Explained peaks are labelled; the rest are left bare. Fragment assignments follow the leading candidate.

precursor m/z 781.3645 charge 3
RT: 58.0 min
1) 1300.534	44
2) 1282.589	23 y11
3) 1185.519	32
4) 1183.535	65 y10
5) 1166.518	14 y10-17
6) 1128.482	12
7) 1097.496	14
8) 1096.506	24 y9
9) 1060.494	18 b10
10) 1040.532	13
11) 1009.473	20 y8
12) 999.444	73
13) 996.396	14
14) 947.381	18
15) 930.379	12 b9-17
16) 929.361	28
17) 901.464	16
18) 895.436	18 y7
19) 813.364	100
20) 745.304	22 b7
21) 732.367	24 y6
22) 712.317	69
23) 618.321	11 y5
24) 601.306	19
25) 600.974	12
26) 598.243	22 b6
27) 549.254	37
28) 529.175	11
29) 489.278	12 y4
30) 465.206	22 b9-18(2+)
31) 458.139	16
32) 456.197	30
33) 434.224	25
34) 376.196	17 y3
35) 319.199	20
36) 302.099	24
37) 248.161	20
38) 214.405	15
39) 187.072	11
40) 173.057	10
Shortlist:
1. HSMNAGFTTLVSSNYNEINSR | 99%
Modifications: none; Explained intensity: 32%; Bond coverage: 11 of 20; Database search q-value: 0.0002; Protein: ribose-phosphate diphosphokinase (PF3D7_1327800, Q8IE40); Position in protein: 369-389; Taxon: Plasmodium falciparum; Measured neutral mass: 2341.072 Da; Order not fixed by the main ion series: H1-G6, T8-L10, N19-R21

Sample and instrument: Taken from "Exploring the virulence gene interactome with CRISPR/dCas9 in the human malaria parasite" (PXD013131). In terms of species, the sample is from Plasmodium falciparum 3D7. Formaldehyde cross-linked ring-stage parasites, nuclear chromatin sonicated, anti-HA immunoprecipitation of dCas9-3HA, on-bead trypsin/LysC digestion, C18 StageTip desalting; nanoLC-MS/MS data-dependent label-free on Q Exactive HF-X. Recorded for this sample: strain: 3D7. The proteins underwent trypsin digestion. Spectra from Q Exactive HF-X, fragmentation method HCD.